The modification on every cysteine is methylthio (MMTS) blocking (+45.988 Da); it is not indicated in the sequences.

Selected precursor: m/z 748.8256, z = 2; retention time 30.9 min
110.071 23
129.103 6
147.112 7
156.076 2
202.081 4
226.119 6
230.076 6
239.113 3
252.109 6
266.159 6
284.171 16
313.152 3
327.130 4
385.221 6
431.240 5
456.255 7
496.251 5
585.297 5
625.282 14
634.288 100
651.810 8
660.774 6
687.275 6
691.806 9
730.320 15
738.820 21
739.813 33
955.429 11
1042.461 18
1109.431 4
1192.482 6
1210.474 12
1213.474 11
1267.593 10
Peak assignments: y10++ 634.288; parent-H2O++ 739.813; immonium H 110.071; y8 1042.461; y2 284.171; y10-H2O++ 625.282; b10 1213.474; y7 955.429; y11++ 691.806; y1 147.112; y2-H2O 266.159; int. PQ 226.119; y1-H2O 129.103; b2 230.076; y3 431.240; b3 327.130; a2 202.081; int. PQS 313.152
Leading candidate: NDPQSHEEEFHK
Match probability: 99%
Formula: C63H89N19O24
Calculated mass: 1495.6328 Da
Bond coverage: 8 of 11
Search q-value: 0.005
Observed mass: 1495.637 Da
Residues whose order the peaks leave open: H6-E9

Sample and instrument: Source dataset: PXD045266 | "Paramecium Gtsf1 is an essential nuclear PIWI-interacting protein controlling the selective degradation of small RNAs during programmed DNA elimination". Organism(s): Paramecium triaurelia. The sample: strain: 51; material: whole cells; time: about 1.5 h before onset of autogamy; extract: anti-FLAG immunoprecipitation. Proteins were subjected to digestion with trypsin. Acquisition was done on LTQ Orbitrap Elite.